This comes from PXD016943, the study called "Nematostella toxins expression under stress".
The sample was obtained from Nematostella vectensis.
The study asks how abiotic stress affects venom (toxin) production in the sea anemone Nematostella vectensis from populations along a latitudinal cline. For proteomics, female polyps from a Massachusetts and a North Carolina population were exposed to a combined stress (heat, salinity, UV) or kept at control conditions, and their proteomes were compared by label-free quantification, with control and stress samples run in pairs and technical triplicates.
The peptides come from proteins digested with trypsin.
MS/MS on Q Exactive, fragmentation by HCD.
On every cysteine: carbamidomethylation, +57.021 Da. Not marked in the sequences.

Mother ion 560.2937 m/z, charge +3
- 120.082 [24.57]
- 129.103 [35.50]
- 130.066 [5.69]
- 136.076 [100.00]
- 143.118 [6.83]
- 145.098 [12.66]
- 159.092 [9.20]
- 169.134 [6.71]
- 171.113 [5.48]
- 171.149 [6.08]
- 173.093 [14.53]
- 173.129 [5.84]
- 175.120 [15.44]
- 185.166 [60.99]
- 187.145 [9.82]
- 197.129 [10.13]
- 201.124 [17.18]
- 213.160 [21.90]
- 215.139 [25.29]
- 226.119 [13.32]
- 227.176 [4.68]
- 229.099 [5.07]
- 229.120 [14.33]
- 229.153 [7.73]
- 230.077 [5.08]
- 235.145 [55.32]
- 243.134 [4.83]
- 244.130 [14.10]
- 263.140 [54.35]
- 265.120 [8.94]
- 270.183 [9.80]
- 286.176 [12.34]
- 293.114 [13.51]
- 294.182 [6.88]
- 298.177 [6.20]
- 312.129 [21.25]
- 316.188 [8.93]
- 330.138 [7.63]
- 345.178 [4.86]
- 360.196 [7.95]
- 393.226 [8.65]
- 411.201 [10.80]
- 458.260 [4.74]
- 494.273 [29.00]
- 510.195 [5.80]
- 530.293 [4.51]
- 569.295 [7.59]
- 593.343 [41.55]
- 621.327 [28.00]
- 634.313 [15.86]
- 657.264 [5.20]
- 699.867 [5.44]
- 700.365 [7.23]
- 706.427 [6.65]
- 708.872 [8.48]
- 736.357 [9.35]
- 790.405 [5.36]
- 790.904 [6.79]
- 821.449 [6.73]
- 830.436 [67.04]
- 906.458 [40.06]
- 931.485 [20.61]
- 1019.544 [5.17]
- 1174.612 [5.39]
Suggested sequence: VYELDKTPVCWLR (near certain)
Molecular formula: C77H119N19O21S
Mass error: +2.6 ppm
Intensity explained: 38%
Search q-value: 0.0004
Order not fixed by the main ion series: E3-L4, P8-V9, C10-L12
Identified fragments: 136.076 Imm-Y | 159.092 Imm-W | 175.120 y1 | 235.145 a2 | 263.140 b2 | 298.177 int TPV | 345.178 int DKT | 458.260 int LDKT | 530.293 y8++ | 634.313 y4 | 699.867 y11-H2O++ | 700.365 y11-H2O++ 13C | 708.872 y11++ | 790.405 y12++ | 790.904 y12++ 13C | 830.436 y6 | 931.485 y7 | 1174.612 y9